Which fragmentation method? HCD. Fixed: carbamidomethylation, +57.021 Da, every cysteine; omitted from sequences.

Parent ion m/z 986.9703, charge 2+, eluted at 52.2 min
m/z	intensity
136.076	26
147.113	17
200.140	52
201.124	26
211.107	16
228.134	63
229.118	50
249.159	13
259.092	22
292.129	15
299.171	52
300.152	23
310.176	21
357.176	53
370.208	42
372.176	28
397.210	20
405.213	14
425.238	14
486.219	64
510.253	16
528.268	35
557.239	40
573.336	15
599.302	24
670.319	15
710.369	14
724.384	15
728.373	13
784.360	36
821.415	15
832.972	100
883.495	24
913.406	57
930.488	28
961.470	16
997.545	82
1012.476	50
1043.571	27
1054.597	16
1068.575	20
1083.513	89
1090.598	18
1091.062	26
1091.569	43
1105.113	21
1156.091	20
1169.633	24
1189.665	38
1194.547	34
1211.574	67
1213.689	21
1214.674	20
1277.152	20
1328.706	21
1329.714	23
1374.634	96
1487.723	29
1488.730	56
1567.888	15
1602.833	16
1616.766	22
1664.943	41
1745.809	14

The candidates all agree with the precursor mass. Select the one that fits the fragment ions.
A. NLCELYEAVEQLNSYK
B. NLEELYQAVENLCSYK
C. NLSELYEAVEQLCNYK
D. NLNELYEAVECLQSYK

(B)
Matched b and y ions stand at 5 for A, 19 for B, 4 for C and 5 for D.

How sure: confident
Identified fragments:
imm(Y): 136.076
y1: 147.113
a2: 200.140
internal VE-CO: 201.124
b2-NH3: 211.107
b2: 228.134
internal VE: 229.118
internal EE: 259.092
internal YQ: 292.129
internal QAV: 299.171
y2: 310.176
b3: 357.176
internal LEE: 372.176
y3: 397.210
internal LYQ: 405.213
b4: 486.219
y4: 557.239
b5: 599.302
y5: 670.319
y6: 784.360
y7: 913.406
b8: 961.470
y8: 1012.476
y9: 1083.513
y10-NH3: 1194.547
y10: 1211.574
y11: 1374.634
y12: 1487.723
y13: 1616.766
y14: 1745.809